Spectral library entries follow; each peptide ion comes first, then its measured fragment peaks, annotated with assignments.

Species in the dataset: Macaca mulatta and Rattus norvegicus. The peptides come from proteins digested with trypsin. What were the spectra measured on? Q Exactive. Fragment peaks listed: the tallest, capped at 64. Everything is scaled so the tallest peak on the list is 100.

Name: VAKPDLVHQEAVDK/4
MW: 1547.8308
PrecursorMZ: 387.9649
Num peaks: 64
110.0714 12 Imm-H
120.0807 9
129.1021 100 y1-H2O
130.0862 10 y1-NH3
136.0753 5
137.0086 11
143.1174 3 a2
147.1124 15 y1
155.1176 2
169.0859 2
171.1003 2
175.1187 5
183.1128 3
185.0925 2
185.1641 5
200.1388 6
201.1225 2
213.0863 14
213.1580 1
219.1487 3
226.1178 3
246.1410 2
250.0626 4
262.1390 12 y2
266.1250 2
270.9417 2
281.9218 3
285.0086 7
326.1699 14 int(PDL)
329.1430 2 int(QEA)
355.0690 37
361.2063 3 y3
371.1003 6
397.2446 4
413.7046 5 y7++
425.2390 2 int(PDLV)
432.2443 5 y4
460.2497 2 y12+++
460.3113 2
463.2379 2 y8++
519.7813 3 y9++
529.3117 6
534.2990 3
543.3875 2
561.3188 4
562.2937 5 int(PDLVH)
565.2715 3
573.3941 2
577.2916 3 y10++
616.8148 2 y11-H2O++
621.2866 7
625.8197 16 y11++
639.2958 2
660.3878 2
672.3211 2 y6-NH3
680.2989 2
689.3468 4 y6
819.3948 4
826.4026 13 y7
890.4263 4
925.4696 4 y8
989.5035 3
1104.5270 2
1153.5752 2 y10
Confidence: confident